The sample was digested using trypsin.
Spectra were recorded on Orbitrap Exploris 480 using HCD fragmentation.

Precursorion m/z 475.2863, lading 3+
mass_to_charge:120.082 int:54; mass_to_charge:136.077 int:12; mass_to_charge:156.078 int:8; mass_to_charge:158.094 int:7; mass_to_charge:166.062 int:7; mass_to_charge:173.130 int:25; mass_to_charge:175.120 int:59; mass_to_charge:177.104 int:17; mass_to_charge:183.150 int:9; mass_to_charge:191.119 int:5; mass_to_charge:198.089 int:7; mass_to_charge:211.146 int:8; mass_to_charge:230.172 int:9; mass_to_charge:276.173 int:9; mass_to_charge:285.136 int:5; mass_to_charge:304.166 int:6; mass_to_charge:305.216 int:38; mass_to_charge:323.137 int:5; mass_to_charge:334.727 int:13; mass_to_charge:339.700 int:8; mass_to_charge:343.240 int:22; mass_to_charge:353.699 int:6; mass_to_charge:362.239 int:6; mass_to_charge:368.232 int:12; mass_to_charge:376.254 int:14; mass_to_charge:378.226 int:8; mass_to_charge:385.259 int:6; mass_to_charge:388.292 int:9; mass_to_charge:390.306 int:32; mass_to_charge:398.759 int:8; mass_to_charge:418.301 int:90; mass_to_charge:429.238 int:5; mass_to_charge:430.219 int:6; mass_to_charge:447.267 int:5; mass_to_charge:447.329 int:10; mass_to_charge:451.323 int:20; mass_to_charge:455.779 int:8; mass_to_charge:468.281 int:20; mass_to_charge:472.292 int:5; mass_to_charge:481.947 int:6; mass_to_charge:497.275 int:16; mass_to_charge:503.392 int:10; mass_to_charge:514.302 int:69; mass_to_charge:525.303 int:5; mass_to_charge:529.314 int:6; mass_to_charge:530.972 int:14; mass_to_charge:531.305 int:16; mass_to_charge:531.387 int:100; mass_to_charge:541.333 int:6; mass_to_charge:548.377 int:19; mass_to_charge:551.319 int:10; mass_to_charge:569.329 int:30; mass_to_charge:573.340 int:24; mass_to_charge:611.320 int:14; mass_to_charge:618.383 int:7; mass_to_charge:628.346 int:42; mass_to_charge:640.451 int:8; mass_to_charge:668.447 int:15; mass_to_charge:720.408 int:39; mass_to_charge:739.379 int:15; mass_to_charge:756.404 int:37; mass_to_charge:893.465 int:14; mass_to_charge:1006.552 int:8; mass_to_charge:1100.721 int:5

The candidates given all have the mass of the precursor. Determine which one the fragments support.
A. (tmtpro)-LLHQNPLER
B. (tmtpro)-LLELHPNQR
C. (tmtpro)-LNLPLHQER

The answer is A.

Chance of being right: 0.99
Fragment ions: 175.120 [y1], 304.166 [y2], 514.302 [y4], 628.346 [y5], 756.404 [y6], 893.465 [y7], 1006.552 [y8], 418.301 [b1], 531.387 [b2], 668.447 [b3], 334.727 [b3 2+], 398.759 [b4 2+], 455.779 [b5 2+], 158.094 [y1-NH3], 497.275 [y4-NH3], 611.320 [y5-NH3], 739.379 [y6-NH3], 447.267 [b5-NH3 2+], 390.306 [a1], 503.392 [a2], 640.451 [a3], 183.150 [internal PL-CO], 211.146 [internal PL], 305.216 [cleaved tag]